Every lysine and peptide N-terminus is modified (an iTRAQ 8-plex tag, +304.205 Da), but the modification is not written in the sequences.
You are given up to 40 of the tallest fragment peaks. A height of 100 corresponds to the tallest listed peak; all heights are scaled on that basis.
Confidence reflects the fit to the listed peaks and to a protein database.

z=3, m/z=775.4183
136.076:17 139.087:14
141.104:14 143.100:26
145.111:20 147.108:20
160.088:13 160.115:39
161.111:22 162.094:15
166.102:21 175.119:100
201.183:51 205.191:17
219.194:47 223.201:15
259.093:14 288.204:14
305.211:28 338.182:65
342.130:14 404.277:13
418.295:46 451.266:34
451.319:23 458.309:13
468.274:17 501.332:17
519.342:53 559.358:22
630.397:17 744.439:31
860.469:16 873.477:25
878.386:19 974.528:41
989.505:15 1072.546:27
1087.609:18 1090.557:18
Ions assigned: y_1+ (175.12), y_2+ (288.20), tag ion (305.21), int PED (342.13), b_1+ (418.30), y_4+ (458.31), b_2-H2O+ (501.33), b_2+ (519.34), y_5+ (559.36), y_6+ (630.40), y_7+ (744.44), b_5+ (860.47), y_8+ (873.48), y_9+ (974.53), b_6+ (989.51), b_7-H2O+ (1072.55), y_10+ (1087.61), b_7+ (1090.56)
Assignment: LTPEDETFLTENATAVLR (good, 90%)
Modifications: only the fixed ones
Mass error: +5.0 ppm
Cleavages seen: 14 of 17
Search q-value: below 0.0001
Protein: Leucine zipper and CTNNBIP1 domain containing (A0A3Q1GAZ2)
Measured neutral mass: 2323.233 Da
Residues the ladder does not order: P3-D5, A15-V16

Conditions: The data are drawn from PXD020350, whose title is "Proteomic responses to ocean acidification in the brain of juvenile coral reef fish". Organism of origin: Acanthochromis polyacanthus. Recorded for this sample: material: whole brain; time: juvenile, 5 weeks old; extract: protein, tryptic peptides, SCX fractionated; mixed channels: control and elevated CO2 (short-term, long-term, inter-generational) for sensitive and tolerant parental phenotypes. The protease here was trypsin. Analysis was carried out on Q Exactive HF.